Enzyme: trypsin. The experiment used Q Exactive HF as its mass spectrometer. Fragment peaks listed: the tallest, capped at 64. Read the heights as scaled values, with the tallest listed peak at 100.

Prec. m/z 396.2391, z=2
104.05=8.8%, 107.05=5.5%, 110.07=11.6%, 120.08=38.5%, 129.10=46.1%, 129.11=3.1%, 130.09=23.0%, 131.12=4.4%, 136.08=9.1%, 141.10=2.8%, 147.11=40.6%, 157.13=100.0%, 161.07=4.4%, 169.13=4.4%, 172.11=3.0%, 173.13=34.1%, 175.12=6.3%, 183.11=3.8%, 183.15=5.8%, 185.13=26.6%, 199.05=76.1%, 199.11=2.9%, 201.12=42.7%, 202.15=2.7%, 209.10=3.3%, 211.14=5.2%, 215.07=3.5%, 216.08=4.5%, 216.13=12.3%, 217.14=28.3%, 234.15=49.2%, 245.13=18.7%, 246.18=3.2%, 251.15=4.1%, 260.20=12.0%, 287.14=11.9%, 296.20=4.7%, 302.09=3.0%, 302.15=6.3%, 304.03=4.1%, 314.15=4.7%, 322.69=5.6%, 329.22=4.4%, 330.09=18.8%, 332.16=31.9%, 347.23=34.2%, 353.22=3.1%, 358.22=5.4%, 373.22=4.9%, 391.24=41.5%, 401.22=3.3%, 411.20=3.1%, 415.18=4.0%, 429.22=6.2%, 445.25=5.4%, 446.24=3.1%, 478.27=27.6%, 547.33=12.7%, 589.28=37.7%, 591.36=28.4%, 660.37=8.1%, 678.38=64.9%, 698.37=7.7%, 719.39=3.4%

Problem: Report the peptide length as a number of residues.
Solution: It has 7 residues.

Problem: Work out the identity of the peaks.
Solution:
147.11 y1 +K
234.15 y2 +S
347.23 y3 +L
478.27 y4 +M
591.36 y5 +L
678.38 y6 +S
201.12 b2 +IS
445.25 b4 +LM
129.10 y1-H2O
130.09 y1-NH3
216.13 y2-H2O
329.22 y3-H2O
660.37 y6-H2O
183.11 b2-H2O
296.20 b3-H2O
173.13 a2
314.15 internal SLM-H2O
332.16 internal SLM
358.22 internal LML
104.05 Imm-M

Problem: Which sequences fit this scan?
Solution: ISLMLSK
Conf.: very strong, 99%
Not ruled out: none

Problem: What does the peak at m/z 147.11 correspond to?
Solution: The signal at m/z 147.11 corresponds to y1, namely the last residue (K), charge 1+.